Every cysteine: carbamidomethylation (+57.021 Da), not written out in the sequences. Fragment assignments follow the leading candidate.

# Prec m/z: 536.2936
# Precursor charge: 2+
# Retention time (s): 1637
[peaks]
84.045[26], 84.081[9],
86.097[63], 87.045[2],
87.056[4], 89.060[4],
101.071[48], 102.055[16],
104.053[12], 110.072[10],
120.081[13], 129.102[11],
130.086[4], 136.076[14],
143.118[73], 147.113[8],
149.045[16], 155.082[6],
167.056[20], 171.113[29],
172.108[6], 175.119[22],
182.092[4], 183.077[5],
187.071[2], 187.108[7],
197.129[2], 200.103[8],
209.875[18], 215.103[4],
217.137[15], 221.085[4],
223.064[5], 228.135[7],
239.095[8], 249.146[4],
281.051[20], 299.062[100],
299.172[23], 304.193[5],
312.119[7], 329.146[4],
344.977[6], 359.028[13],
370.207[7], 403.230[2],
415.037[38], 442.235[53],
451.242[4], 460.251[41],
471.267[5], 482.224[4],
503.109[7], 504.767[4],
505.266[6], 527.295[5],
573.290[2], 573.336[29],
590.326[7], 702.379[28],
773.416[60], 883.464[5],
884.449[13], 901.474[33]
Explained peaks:
84.045	imm. E-H2O
86.097	imm. L/I
101.071	imm. Q
102.055	imm. E
143.118	a2
171.113	b2
172.108	int. QA-CO
175.119	y1
200.103	int. QA
228.135	int. VQ
299.172	b3
329.146	int. QAE
370.207	b4
403.230	y3
451.242	y8 2+
460.251	y4
482.224	b5-NH3
573.336	y5
702.379	y6
773.416	y7
883.464	y8-H2O
884.449	y8-NH3
901.474	y8
Suggested sequence: AVQAELGVER
Probability: 99%
Theoretical neutral mass: 1070.5720 Da
Precursor error: +0.6 ppm
Explained intensity: 53%
Backbone bonds with an ion: 7 of 9
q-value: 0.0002
Protein: 3-oxo-tetronate kinase (otnK, Q0KBC8)
Protein positions: 333-342
Precursor neutral mass: 1070.573 Da
Residues whose order the peaks leave open: A1-V2, V8-E9

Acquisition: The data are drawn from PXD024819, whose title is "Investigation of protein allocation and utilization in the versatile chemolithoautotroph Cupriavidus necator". The sample comes from Cupriavidus necator H16. Proteolytic enzyme: trypsin. The fragmentation method was HCD, and the measurements were made on Q Exactive HF.